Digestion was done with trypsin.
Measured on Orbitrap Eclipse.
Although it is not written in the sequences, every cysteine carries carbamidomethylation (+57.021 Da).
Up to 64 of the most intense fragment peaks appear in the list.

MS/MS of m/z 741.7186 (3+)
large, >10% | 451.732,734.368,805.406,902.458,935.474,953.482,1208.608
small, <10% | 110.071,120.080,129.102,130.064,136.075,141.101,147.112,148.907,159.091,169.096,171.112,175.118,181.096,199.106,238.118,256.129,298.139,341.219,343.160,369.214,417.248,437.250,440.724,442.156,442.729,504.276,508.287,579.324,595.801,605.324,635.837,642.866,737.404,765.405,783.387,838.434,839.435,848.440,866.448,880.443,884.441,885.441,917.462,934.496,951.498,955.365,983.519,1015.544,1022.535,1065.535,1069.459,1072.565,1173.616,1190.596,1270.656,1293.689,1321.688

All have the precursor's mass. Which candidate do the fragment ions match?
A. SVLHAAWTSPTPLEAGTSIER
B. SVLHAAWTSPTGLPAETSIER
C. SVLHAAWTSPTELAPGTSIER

Answer B: SVLHAAWTSPTGLPAETSIER. Matched b and y ions by option: 14 for A, 21 for B and 14 for C.

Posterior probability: 0.99
Peak assignments: 110.071 [imm. H], 159.091 [imm. W], 169.096 [b2-H2O], 171.112 [int. GL], 175.118 [y1], 181.096 [int. PT-H2O], 199.106 [int. PT], 238.118 [int. PTG-H2O], 256.129 [int. PTG], 298.139 [int. PAE], 343.160 [int. SPTG], 369.214 [int. PTGL], 417.248 [y3], 437.250 [b4], 442.729 [y8-H2O^2], 451.732 [y8^2], 504.276 [y4], 508.287 [b5], 579.324 [b6], 595.801 [b12-H2O^2], 605.324 [y5], 635.837 [y12^2], 734.368 [y6], 737.404 [a7], 765.405 [b7], 805.406 [y7], 848.440 [b8-H2O], 866.448 [b8], 884.441 [y8-H2O], 885.441 [y8-NH3], 902.458 [y8], 935.474 [b9-H2O], 951.498 [b19-H2O^2], 953.482 [b9], 1015.544 [y9], 1072.565 [y10], 1173.616 [y11], 1190.596 [b12-H2O], 1208.608 [b12], 1270.656 [y12], 1293.689 [a13], 1321.688 [b13]